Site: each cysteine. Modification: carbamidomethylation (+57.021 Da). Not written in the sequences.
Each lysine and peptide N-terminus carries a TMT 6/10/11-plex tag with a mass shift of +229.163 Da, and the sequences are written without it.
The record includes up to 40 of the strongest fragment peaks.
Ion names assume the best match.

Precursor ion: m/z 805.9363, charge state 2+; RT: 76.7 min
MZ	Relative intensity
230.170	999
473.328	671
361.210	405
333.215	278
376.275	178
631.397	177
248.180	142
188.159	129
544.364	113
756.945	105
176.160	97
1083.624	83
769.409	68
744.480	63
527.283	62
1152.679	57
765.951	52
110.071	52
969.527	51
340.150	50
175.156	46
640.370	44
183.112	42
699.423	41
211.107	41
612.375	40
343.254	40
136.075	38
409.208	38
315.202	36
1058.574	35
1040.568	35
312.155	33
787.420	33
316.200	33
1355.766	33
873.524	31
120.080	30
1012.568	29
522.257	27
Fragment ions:
230.170,intact tag
333.215,a1
361.210,b1
376.275,y1
473.328,y2
527.283,b3-H3PO4
544.364,y3
631.397,y4
640.370,b4-H3PO4
744.480,y5
756.945,precursor-H3PO4++
769.409,b5-H3PO4
873.524,y6
969.527,b7-H3PO4
1040.568,b8-H3PO4
1152.679,y9-H3PO4
Potential peptides:
1. MPS(ph)LEISAPK (0.99)
Mods: phosphorylation on S3 | Formula: C63[13C]8H122N13[15N]2O22PS | Precursor error: +1.5 ppm | Matched intensity: 73% | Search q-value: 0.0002 | Protein's organism: Homo sapiens | Observed mass: 1609.858 Da | Stretches of unproven order: P2-L4

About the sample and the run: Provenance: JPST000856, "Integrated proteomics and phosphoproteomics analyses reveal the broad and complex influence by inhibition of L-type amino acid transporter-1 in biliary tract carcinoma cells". In terms of species, the sample is from Homo sapiens. Conditions of this sample: strain: KKU-213; material: biliary tract cancer cells; extract: IMAC phosphopeptide enrichment. Proteins were subjected to digestion with trypsin. The spectra were recorded on Q Exactive.